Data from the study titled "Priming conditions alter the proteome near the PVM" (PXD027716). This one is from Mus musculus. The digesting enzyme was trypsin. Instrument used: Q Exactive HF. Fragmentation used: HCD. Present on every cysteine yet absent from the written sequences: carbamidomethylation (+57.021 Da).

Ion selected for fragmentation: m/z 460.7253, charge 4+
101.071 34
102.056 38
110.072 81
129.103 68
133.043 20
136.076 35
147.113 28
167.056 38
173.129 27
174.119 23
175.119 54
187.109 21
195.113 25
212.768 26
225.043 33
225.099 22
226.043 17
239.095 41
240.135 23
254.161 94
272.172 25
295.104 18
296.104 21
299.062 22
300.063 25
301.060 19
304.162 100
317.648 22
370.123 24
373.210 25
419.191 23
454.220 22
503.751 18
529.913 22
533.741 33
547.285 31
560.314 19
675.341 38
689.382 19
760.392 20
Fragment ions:
175.119  y1
304.162  y2
419.191  y3
547.285  y4
675.341  y5
254.161  b2
533.741  b9^2
373.210  b3-H2O
187.109  b3-H2O^2
317.648  b5-H2O^2
101.071  imm. Q
102.056  imm. E
110.072  imm. H
133.043  imm. C(cam)
Putative IDs:
1) RPHCTVEEGVQKDER, very strong
Modified residues: only the fixed ones
Formula: C74H122N26O27S
Precursor mass error: +1.5 ppm
Share of listed intensity explained: 47%
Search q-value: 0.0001
Observed mass: 1838.872 Da
Order not shown by the fragments: R1-P2, H3-G9